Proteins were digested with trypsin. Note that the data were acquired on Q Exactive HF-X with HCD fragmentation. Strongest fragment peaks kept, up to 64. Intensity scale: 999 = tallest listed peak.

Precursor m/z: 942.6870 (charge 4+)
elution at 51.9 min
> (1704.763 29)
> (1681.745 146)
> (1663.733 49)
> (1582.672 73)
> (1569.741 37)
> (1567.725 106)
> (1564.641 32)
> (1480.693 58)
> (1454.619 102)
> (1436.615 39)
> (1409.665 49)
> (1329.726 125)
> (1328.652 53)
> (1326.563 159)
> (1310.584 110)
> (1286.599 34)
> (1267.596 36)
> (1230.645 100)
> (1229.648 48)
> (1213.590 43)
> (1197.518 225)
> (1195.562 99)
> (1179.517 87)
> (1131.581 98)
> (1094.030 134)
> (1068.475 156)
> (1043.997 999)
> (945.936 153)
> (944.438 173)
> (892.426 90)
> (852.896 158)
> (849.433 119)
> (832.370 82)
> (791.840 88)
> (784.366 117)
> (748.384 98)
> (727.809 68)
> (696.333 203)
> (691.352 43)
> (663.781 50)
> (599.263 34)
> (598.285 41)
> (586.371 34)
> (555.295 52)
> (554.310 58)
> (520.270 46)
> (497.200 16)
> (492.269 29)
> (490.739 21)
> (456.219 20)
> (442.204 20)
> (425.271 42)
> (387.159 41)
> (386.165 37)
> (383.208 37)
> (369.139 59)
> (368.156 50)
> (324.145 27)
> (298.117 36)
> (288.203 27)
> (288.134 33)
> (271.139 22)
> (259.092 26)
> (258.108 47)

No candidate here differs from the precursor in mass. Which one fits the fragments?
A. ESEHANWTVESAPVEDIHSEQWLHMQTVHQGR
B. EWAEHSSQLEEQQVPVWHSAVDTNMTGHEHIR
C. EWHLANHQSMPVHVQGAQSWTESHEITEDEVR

B; EWAEHSSQLEEQQVPVWHSAVDTNMTGHEHIR.

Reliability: 99%
Labelled peaks: 258.108: int EQ; 259.092: int EE; 288.134: a2; 288.203: y2; 298.117: b2-H2O; 324.145: int WH; 368.156: int EQQ-H2O; 383.208: int PVW; 386.165: int EQQ; 490.739: y8 2+; 554.310: y4; 598.285: y10 2+; 599.263: b10 2+; 663.781: b11 2+; 696.333: y18 3+; 727.809: b12 2+; 748.384: y6; 784.366: y14 2+; 791.840: b13 2+; 832.370: b14-H2O 2+; 849.433: y7; 852.896: y15 2+; 945.936: y16 2+; 1043.997: y18 2+; 1068.475: b9; 1179.517: b10-H2O; 1195.562: y10; 1197.518: b10; 1310.584: y11; 1326.563: b11; 1409.665: y12; 1436.615: b12-H2O; 1454.619: b12; 1480.693: y13; 1567.725: y14; 1582.672: b13; 1663.733: b14-H2O; 1681.745: b14